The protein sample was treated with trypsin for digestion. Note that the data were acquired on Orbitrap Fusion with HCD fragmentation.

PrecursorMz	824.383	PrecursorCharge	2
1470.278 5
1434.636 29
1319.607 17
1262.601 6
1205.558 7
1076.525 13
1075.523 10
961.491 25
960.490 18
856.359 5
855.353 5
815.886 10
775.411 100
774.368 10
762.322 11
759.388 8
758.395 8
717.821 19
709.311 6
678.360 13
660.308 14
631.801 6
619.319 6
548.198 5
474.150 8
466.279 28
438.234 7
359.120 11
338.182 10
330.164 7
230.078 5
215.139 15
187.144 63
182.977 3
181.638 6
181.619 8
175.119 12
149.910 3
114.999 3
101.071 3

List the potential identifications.
TLDGGEDGQPPDKYR (confidence 0.99)

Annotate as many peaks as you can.
101.071 [Imm-Q], 175.119 [y1], 187.144 [a2], 215.139 [b2], 230.078 [int DGG], 330.164 [b3], 338.182 [y2], 359.120 [int DGGE], 438.234 [int PPDK], 466.279 [y3], 678.360 [y5], 758.395 [y6-NH3], 775.411 [y6], 855.353 [b9-H2O], 960.490 [y8], 1075.523 [y9], 1076.525 [y9 13C]

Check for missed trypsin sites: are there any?
Uncut after K13; total 1.

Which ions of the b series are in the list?
b2 and b3.

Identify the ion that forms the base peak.
m/z 775.411: y6, the last 6 residues (PPDKYR), charge 1+.

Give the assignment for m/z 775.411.
The signal at m/z 775.411 corresponds to y6, namely the last 6 residues (PPDKYR), charge 1+.